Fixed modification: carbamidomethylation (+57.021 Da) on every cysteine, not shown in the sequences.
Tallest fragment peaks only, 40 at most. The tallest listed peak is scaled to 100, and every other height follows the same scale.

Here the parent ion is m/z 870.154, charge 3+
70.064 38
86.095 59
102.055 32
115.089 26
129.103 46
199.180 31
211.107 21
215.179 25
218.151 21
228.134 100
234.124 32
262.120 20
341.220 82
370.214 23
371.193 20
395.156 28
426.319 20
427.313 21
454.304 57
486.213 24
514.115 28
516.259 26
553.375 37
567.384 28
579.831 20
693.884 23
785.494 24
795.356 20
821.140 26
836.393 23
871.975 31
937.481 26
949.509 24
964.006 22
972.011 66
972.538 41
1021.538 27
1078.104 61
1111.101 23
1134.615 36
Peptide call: LNIIIVAEGAIDTQNKPITSEQIK (fairly high, 90%)
PTMs: none
Elemental formula: C115H198N30O38
Theoretical neutral mass: 2607.4483 Da
Matched intensity: 56%
Bonds covered: 8 of 23
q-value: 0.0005
Protein's organism: Equus caballus
Observed mass: 2607.440 Da
Order not fixed by the main ion series: L1-N2, A7-E8, G9-D12, T13-E21, Q22-K24
Explained peaks:
70.064 38 immonium P
86.095 59 immonium L/I
102.055 32 immonium E
115.089 26 none
129.103 46 y1-H2O
199.180 31 none
211.107 21 b2-NH3
215.179 25 none
218.151 21 none
228.134 100 b2
234.124 32 none
262.120 20 none
341.220 82 b3
370.214 23 none
371.193 20 internal-EQI
395.156 28 none
426.319 20 none
427.313 21 none
454.304 57 b4
486.213 24 none
514.115 28 none
516.259 26 none
553.375 37 none
567.384 28 b5
579.831 20 none
693.884 23 y12++
785.494 24 none
795.356 20 none
821.140 26 none
836.393 23 none
871.975 31 y16++
937.481 26 none
949.509 24 none
964.006 22 none
972.011 66 y18++
972.538 41 none
1021.538 27 y19++
1078.104 61 y20++
1111.101 23 b21++
1134.615 36 y21++

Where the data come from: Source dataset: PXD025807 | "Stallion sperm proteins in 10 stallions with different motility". The sample was taken from Equus caballus. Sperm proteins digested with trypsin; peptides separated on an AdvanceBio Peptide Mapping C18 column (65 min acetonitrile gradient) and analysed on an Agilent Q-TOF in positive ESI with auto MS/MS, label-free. Sample details: material: spermatozoa; method: reversed-phase UHPLC, positive ESI, Q-TOF, auto MS/MS, label-free. Digestion enzyme: trypsin. The spectra were recorded with CID fragmentation.